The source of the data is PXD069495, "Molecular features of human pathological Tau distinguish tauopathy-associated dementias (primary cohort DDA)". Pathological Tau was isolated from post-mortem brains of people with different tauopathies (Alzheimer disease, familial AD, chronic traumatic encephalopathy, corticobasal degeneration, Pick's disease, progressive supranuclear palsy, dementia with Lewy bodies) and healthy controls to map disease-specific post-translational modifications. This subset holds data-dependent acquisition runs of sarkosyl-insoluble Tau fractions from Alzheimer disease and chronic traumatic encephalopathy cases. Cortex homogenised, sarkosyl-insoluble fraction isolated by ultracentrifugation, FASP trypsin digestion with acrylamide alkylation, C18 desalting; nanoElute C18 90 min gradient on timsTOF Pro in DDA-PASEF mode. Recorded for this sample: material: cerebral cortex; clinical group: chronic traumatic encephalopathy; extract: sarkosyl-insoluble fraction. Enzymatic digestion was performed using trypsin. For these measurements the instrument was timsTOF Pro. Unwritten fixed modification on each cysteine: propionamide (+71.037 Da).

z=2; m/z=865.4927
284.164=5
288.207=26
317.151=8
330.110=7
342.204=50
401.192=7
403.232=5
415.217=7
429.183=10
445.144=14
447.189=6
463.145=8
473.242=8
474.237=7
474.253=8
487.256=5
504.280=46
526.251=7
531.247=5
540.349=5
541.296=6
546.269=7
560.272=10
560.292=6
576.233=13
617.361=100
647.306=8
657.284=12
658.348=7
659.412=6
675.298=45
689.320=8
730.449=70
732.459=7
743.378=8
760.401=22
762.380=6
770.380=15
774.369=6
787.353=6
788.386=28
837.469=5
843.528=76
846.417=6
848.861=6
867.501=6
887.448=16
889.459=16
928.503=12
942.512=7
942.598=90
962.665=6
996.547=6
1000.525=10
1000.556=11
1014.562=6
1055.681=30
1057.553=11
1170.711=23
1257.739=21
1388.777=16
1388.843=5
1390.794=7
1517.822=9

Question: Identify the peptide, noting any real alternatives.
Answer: VLEMSDIVLLITDIR
Posterior probability: 0.99

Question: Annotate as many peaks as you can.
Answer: {"y2": 288.207, "b3": 342.204, "y3": 403.232, "SDIV internal": 415.217, "MSDI internal": 447.189, "EMSD internal": 463.145, "b4": 473.242, "y4-NH3": 487.256, "y4": 504.280, "b5": 560.272, "y5": 617.361, "a6": 647.306, "b6-H2O": 657.284, "b6": 675.298, "y6": 730.449, "b7-H2O": 770.380, "b7": 788.386, "y7": 843.528, "b8": 887.448, "y8": 942.598, "b9": 1000.525, "y9": 1055.681, "y10": 1170.711, "y11": 1257.739, "y12": 1388.777, "y13": 1517.822}